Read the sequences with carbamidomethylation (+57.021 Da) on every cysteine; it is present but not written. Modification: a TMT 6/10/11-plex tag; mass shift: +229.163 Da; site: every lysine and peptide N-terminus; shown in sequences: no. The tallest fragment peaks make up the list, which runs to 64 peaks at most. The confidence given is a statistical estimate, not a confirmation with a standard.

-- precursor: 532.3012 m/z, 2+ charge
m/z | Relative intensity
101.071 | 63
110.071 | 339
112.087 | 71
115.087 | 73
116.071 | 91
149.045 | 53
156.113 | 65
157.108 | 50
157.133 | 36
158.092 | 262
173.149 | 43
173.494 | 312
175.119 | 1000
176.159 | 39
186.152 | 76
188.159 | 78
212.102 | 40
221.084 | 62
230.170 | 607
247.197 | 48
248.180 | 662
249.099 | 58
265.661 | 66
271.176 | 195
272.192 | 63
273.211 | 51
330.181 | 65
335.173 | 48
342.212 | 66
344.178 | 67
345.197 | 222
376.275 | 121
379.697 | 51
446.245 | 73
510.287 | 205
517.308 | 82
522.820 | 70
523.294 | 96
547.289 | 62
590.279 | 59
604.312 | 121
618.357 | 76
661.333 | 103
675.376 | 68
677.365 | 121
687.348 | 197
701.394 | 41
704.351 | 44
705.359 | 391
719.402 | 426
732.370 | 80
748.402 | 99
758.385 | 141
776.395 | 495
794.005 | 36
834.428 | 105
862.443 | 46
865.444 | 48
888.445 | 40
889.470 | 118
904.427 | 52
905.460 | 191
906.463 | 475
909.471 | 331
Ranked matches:
  DTTGTALR, 99%
Formula: C41[13C]4H79N12[15N]O16
Theoretical neutral mass: 1062.5872 Da
Precursor error: +0.6 ppm
Matched intensity: 51%
Residues the ladder does not order: none
Assignments:
m/z 112.087: R-NH3 immonium
m/z 157.108: y1-H2O
m/z 158.092: y1-NH3
m/z 175.119: y1
m/z 230.170: cleaved tag
m/z 271.176: y2-NH3
m/z 342.212: y3-NH3
m/z 345.197: b1
m/z 446.245: b2
m/z 517.308: y5
m/z 523.294: prec-H2O++
m/z 547.289: b3
m/z 604.312: b4
m/z 618.357: y6
m/z 677.365: a5
m/z 687.348: b5-H2O
m/z 701.394: y7-H2O
m/z 705.359: b5
m/z 719.402: y7
m/z 748.402: a6
m/z 758.385: b6-H2O
m/z 776.395: b6

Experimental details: The sample was taken from Sus scrofa domesticus. The sample: strain: Large White; material: myocardial tissue. The enzyme used for digestion was trypsin. The mass spectrometer used was Orbitrap Fusion, with HCD as the fragmentation method.